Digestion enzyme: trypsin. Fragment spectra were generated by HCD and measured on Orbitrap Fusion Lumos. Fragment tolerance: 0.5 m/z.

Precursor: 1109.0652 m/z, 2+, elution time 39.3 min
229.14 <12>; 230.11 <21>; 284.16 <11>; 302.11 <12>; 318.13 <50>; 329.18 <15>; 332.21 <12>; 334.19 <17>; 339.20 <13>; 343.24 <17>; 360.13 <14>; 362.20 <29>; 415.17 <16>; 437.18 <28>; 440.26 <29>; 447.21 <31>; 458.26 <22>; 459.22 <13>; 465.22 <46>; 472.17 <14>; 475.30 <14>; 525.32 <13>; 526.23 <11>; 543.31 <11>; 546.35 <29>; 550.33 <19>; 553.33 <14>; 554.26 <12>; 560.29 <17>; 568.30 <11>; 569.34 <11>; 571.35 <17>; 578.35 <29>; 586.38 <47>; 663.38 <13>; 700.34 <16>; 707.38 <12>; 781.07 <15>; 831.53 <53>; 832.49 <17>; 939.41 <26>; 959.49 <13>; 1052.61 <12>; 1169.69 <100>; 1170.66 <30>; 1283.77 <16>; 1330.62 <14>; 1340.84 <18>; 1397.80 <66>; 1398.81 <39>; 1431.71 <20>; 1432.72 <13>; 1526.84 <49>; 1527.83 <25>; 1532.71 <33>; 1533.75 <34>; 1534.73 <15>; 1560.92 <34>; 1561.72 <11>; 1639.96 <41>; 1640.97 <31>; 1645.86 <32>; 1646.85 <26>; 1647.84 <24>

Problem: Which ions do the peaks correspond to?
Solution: [(229.14, "b2-18"), (230.11, "b2-17"), (318.13, "b3"), (362.20, "y4"), (437.18, "a4"), (447.21, "b4-18"), (458.26, "y5-17"), (465.22, "b4"), (475.30, "y5"), (546.35, "y6"), (550.33, "a5"), (560.29, "b5-18"), (578.35, "b5"), (663.38, "a6"), (831.53, "y9"), (832.49, "y9 M+1"), (959.49, "y10"), (1169.69, "y12"), (1170.66, "y12 M+1"), (1283.77, "y13"), (1340.84, "y14"), (1397.80, "y15"), (1398.81, "y15 M+1"), (1526.84, "y16"), (1527.83, "y16 M+1"), (1639.96, "y17"), (1640.97, "y17 M+1")]

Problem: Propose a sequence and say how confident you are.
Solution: MDAFIIEGGNPLQGEVAISGAK [very high, 99%]

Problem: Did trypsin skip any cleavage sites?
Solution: None were missed.